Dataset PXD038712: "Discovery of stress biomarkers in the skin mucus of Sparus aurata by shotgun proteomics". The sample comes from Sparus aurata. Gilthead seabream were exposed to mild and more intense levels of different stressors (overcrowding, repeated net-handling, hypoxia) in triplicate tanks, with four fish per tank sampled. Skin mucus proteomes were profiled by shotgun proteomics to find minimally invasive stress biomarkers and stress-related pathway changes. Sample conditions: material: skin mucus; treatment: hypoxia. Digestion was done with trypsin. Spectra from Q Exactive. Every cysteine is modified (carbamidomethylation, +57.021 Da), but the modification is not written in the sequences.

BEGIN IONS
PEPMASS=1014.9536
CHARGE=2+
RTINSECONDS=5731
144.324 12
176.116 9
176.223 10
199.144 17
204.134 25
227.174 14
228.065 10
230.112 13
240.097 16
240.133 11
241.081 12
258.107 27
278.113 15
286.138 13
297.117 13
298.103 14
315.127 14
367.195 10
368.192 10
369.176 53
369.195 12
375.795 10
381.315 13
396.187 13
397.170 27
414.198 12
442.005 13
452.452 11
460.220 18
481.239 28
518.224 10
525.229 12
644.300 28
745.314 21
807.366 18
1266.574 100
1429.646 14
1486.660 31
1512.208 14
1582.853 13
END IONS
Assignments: y2 +GK (204.134) | y3 +Y (367.195) | y4 +N (481.239) | y5 +Y (644.300) | y6 +Y (807.366) | y10 (1266.574) | y11 +Y (1429.646) | y12 +G (1486.660) | b2 +QE (258.107) | b3 +G (315.127) | b4 +V (414.198) | b2-H2O (240.097) | b2-NH3 (241.081) | b3-H2O (297.117) | b3-NH3 (298.103) | b4-H2O (396.187) | b4-NH3 (397.170) | b5-H2O (525.229) | b7-H2O (745.314) | a2 (230.112) | NY internal (278.113) | EGV internal (286.138) | PTFN internal (460.220)
First choice: QEGVEGYPTFNYYNYGK - 99%
Mods: none
Intensity explained: 67%
Bonds covered: 11 of 16
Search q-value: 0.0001
Organism: Sparus aurata
Residues the ladder does not order: Q1-E2, P8-N11, G16-K17